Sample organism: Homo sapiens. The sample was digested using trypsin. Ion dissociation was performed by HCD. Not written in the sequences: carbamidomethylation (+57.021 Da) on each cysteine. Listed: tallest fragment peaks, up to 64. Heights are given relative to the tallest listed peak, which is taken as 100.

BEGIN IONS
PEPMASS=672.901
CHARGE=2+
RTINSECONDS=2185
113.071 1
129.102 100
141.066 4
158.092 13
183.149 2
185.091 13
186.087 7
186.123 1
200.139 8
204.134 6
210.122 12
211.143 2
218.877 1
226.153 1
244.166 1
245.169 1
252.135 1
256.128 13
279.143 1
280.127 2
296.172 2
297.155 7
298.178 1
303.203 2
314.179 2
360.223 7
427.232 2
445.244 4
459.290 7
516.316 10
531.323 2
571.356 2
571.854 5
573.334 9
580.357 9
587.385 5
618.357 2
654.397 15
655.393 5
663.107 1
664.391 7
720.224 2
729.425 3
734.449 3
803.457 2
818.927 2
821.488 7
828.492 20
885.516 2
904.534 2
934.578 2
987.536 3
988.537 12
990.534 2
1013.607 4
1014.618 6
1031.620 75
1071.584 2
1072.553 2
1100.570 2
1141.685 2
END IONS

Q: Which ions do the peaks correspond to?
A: 129.102 -> y1-H2O+ | 158.092 -> a2+ | 183.149 -> internal-PL-CO | 186.087 -> b2+ | 186.123 -> y2-H2O+ | 200.139 -> internal-AK | 204.134 -> y2+ | 211.143 -> internal-PL | 226.153 -> internal-KP | 296.172 -> b3-H2O+ | 297.155 -> b3-NH3+ | 298.178 -> internal-PLS | 303.203 -> y3+ | 314.179 -> b3+ | 360.223 -> y4+ | 445.244 -> internal-PLSF | 459.290 -> y5+ | 516.316 -> y10++ | 571.356 -> y11-H2O++ | 571.854 -> y11-NH3++ | 573.334 -> internal-PLSFK | 580.357 -> y11++ | 587.385 -> y6+ | 664.391 -> parent-NH3++ | 734.449 -> y7+ | 821.488 -> y8+ | 934.578 -> y9+ | 1013.607 -> y10-H2O+ | 1031.620 -> y10+ | 1141.685 -> b11+

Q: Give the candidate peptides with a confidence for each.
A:
#1 NAKPLSFKVGVGK (0.99)

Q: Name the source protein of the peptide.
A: Peptidyl-prolyl cis-trans isomerase FKBP3 (FKBP3, Q00688), residues 158 to 170.

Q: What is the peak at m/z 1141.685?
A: m/z 1141.685 is assigned as b11+, that is, the first 11 residues (NAKPLSFKVGV), charge 1+.

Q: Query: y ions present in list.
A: y2, y3, y4, y5, y6, y7, y8, y9, y10 and y11.